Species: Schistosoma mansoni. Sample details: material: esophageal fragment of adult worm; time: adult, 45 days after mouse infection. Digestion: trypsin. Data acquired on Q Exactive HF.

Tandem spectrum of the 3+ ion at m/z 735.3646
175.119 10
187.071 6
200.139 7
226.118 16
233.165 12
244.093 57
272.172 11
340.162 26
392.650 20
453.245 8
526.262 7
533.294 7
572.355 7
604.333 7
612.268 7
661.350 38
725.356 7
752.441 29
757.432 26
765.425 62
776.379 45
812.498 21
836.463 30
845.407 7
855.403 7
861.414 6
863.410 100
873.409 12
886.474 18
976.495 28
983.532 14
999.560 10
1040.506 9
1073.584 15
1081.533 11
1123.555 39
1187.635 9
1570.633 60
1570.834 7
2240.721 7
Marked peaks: y9 (863.41), b2 (244.09), y8 (776.38), y11 (1123.56), y7 (661.35), y10 (976.50), internal NPQ (340.16), internal PQ (226.12), b10 (1081.53), internal PQNI (453.25), b6-17 (612.27), y6 (604.33), y9-18 (845.41), y5 (533.29)
Candidates:
- DQLSANPQNIFLSN[+0.9840]GASEAVK 90%
Elemental formula: C94H150N26O35 | Theoretical neutral mass: 2203.0757 Da | Matched intensity: 48% | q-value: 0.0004 | Stretches of unproven order: D1-Q2, L3-I10, S17-K21